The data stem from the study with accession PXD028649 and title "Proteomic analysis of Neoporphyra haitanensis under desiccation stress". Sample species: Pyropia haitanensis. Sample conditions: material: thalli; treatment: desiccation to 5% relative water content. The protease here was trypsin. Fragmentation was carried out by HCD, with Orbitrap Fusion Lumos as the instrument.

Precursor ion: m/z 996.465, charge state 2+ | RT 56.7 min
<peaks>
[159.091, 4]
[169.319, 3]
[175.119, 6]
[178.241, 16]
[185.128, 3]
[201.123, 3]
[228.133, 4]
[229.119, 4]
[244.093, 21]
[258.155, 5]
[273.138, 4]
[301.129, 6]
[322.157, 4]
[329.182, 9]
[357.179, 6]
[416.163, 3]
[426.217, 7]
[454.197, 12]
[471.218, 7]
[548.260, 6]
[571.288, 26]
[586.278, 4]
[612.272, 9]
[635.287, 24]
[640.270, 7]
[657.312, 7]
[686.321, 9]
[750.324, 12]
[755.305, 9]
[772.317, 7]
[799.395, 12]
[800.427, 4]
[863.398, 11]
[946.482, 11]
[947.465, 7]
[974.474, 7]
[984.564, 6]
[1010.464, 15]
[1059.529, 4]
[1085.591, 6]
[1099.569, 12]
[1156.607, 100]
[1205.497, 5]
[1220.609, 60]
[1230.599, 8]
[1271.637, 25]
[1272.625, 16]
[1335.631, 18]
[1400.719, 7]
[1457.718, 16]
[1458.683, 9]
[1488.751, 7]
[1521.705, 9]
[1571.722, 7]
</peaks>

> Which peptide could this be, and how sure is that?
AGDLNWDPLFLDSPEM[+15.9949]R
Probability: 99%
Runners-up: none

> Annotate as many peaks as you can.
{"y1": 175.119, "y2": 322.157, "y4": 548.260, "y5": 635.287, "y6": 750.324, "y7": 863.398, "y8": 1010.464, "y10": 1220.609, "y11": 1335.631, "y12": 1521.705, "b3": 244.093, "b4": 357.179, "b5": 471.218, "b6": 657.312, "b7": 772.317, "y2-64": 258.155, "y5-64": 571.288, "y7-64": 799.395, "y10-64": 1156.607, "y11-64": 1271.637, "y12-64": 1457.718, "b5-17": 454.197, "b6-17": 640.270, "b7-17": 755.305, "a4": 329.182, "W immonium": 159.091}

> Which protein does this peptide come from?
Uncharacterized protein (I4F81_008211, A0ACC3C5V3, Pyropia yezoensis), residues 172 to 188.

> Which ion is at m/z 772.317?
What appears at m/z 772.317 is b7, namely the first 7 residues (AGDLNWD), charge 1+.

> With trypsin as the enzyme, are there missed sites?
It has none.

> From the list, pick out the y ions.
y1, y2, y4, y5, y6, y7, y8, y10, y11 and y12.